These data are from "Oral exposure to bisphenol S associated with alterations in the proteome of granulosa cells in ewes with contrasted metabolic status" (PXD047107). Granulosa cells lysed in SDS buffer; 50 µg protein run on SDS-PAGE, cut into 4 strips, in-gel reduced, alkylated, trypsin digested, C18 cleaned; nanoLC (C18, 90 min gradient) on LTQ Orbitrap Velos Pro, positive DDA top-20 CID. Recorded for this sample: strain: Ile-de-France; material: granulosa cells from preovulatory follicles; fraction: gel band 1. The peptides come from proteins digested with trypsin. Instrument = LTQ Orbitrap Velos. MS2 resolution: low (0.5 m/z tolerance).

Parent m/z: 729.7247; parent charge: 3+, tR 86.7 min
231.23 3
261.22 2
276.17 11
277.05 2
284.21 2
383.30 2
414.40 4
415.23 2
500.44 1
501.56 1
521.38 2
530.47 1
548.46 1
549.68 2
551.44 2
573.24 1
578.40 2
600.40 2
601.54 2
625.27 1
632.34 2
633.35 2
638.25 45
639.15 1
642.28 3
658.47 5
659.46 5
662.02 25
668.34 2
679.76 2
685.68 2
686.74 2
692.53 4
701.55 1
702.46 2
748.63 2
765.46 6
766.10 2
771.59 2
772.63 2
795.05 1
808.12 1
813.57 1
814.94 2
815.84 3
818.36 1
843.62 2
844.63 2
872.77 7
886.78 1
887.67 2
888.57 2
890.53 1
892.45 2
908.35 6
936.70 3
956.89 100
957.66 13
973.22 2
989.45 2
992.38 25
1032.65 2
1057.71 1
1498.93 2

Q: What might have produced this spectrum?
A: GFAPADVFVQWLQKGEPVAK
Est. probability: 0.99

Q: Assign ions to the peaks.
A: 276.17: b3, 414.40: y4, 600.40: y6, 638.25: y17^3, 642.28: y11^2, 658.47: b7, 662.02: y18^3, 765.46: y13^2, 872.77: y15^2, 908.35: y16^2, 956.89: y17^2, 992.38: y18^2

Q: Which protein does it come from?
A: Ig mu chain C region (JEQ12_008126, A0A835ZX73), residues 419 to 438.

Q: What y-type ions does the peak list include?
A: y4, y6, y11, y13, y15, y16, y17 and y18.

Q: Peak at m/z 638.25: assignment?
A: The identity of the m/z 638.25 peak is y17^3: the last 17 residues (PADVFVQWLQKGEPVAK), charge 3+.

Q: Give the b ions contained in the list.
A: b3 and b7.